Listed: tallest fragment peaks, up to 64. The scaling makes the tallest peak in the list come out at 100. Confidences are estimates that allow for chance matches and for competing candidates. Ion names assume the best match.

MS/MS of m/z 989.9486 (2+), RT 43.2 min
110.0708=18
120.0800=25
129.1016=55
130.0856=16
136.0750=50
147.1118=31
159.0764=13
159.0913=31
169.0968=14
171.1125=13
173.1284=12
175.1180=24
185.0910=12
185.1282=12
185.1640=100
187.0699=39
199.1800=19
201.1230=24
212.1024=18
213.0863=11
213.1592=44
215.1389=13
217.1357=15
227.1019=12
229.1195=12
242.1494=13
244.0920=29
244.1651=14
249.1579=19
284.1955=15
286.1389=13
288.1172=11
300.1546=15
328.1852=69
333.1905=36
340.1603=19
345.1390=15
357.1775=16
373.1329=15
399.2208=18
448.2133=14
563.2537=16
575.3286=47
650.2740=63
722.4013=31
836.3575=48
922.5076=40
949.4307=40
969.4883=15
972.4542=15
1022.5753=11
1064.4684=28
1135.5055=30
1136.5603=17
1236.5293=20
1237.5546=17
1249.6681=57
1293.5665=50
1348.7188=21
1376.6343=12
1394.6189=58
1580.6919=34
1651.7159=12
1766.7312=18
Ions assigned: y1 = 147.11, y2 = 333.19, y3 = 448.21, y4 = 563.25, y5 = 650.27, y6 = 836.36, y7 = 949.43, y8 = 1064.47, y9 = 1135.51, y10 = 1236.53, y11 = 1293.57, y12 = 1394.62, y14 = 1580.69, y15 = 1651.72, y16 = 1766.73, b2 = 213.16, b3 = 328.19, b4 = 399.22, y1-H2O = 129.10, y1-NH3 = 130.09, y12-H2O = 1376.63, a2 = 185.16, internal-TG = 159.08, internal-DA = 187.07, internal-DL-CO = 201.12, internal-DL = 229.12, internal-DAG = 244.09, internal-VDA = 286.14, internal-GET = 288.12, internal-ADL = 300.15, internal-GETG = 345.14, internal-DAGE = 373.13, immonium W = 159.09
Candidate peptides:
  LVDAGETGTADLWSDDWK [90%]
Chemical formula: C87H127N21O32; Calculated mass: 1977.8956 Da; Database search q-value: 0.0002; Precursor neutral mass: 1977.883 Da; Stretches of unproven order: L1-V2, G5-E6

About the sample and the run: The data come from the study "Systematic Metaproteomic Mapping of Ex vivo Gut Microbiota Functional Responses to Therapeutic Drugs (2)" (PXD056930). Conditions of this sample: organism: human gut metagenome; material: feces (ex vivo cultured gut microbiota). Enzymatic digestion was performed using trypsin. Spectra were acquired by HCD fragmentation; the instrument was Orbitrap Exploris 480.